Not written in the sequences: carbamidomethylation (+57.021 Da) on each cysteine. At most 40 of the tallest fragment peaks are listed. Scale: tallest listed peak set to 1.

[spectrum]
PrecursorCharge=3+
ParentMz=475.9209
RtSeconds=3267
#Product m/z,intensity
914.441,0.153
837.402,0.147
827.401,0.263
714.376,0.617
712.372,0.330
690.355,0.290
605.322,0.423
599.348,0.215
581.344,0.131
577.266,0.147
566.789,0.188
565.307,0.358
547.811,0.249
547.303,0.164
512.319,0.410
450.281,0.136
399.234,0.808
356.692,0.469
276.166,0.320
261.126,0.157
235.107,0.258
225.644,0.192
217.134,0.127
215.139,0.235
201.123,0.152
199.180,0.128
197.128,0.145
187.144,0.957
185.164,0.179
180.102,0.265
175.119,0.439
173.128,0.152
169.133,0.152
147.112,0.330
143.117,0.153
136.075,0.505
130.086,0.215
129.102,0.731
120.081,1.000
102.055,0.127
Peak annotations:
147.112,y1
450.281,y3
225.644,y3²⁺
565.307,y4
712.372,y5
356.692,y5²⁺
827.401,y6
914.441,y7
399.234,b3
512.319,b4
599.348,b5
714.376,b6
566.789,b9²⁺
129.102,y1-H2O
130.086,y1-NH3
581.344,b5-H2O
173.128,int. LS-CO
201.123,int. LS
102.055,immonium E
120.081,immonium F
Top hit: RLELSDFDRFK
Conf.: 0.99
Modifications: none
Calculated mass: 1424.7412 Da
Precursor mass error: -0.2 ppm
Explained intensity: 56%
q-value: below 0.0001
Source protein: Large ribosomal subunit protein eL14 (A0A7M7QFP8)
Protein's organism: Nasonia vitripennis

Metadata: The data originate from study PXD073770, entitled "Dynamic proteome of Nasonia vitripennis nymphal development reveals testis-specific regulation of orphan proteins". Source organism: Nasonia vitripennis. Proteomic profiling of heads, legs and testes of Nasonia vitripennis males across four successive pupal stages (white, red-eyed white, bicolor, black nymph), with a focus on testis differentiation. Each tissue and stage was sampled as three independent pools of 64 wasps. The peptides come from proteins digested with trypsin. The peptides were measured on Q Exactive HF.